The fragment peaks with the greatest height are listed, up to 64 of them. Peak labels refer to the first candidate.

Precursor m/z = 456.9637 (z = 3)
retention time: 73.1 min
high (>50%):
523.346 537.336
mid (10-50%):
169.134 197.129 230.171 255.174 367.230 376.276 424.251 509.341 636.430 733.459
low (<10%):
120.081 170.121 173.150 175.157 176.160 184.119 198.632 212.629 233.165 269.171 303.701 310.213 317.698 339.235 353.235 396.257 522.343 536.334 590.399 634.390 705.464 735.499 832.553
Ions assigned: immonium F (120.081); int(PV-CO) (169.134); b1++ (184.119); int(PV) (197.129); b2++ (212.629); intact tag (230.171); b3++ (269.171); int(LPV) (310.213); b4++ (317.698); a1 (339.235); b1 (367.230); y1 (376.276); a2 (396.257); b2 (424.251); a3 (509.341); y2 (523.346); b3 (537.336); b4 (634.390); y3 (636.430); a5 (705.464); b5 (733.459); y4 (735.499); y5 (832.553)
Interpretation: [+229.1629]-HGLPVIFK[+229.1629] (0.99)
Modifications: a TMT 6/10/11-plex tag on the N-terminus and a TMT 6/10/11-plex tag on K8
Calculated mass: 1367.8695 Da
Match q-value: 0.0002
Order not shown by the fragments: none

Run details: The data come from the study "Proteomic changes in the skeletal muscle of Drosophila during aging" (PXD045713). The material is from Drosophila melanogaster. Sample conditions: run type: fraction series; strain: w1118; material: thorax (skeletal muscle), male; mixed conditions: age 1 week and 8 weeks; fraction: 14. Cleaved with trypsin. Recorded with HCD fragmentation (instrument: Orbitrap Fusion).